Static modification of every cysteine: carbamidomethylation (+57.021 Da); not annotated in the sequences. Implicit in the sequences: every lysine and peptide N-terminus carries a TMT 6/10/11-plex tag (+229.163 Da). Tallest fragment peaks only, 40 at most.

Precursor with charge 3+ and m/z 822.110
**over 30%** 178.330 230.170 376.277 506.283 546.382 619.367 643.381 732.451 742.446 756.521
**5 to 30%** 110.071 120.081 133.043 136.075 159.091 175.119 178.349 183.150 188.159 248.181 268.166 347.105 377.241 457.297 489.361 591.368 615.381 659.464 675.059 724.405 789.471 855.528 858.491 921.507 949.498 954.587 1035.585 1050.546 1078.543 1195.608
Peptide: LNWVIVEGECPTLSYVVTR (99%)
Modified residues: only the fixed ones
Calculated monoisotopic mass: 2463.3035 Da
Backbone bonds with an ion: 9 of 18
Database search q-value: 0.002
Protein: Titin (TTN, Q8WZ42)
Protein positions: 30112-30130
Observed mass: 2463.308 Da
What each peak is: y1 at 175.119, y6 at 724.405, y9 at 1035.585, y10 at 1195.608, b2 at 457.297, b3 at 643.381, b4 at 742.446, b5 at 855.528, b6 at 954.587, y8-NH3 at 921.507, a3 at 615.381, int. GEC at 347.105, immonium C(cam) at 133.043, immonium Y at 136.075, immonium W at 159.091, whole tag at 230.170
Likely interfering peptide: FELLGCELNGCANPLGLK, charge 3, m/z 821.78; its peaks: y1 at 376.277, y2 at 489.361, b2 at 506.283, y3 at 546.382, b3 at 619.367, y4 at 659.464, b4 at 732.451, y5 at 756.521, b5 at 789.471, b6 at 949.498, b7 at 1078.543

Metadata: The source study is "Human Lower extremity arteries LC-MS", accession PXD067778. The biological material was derived from Homo sapiens. Digested with trypsin. For these measurements the instrument was TripleTOF 5600 and fragmentation was done by HCD.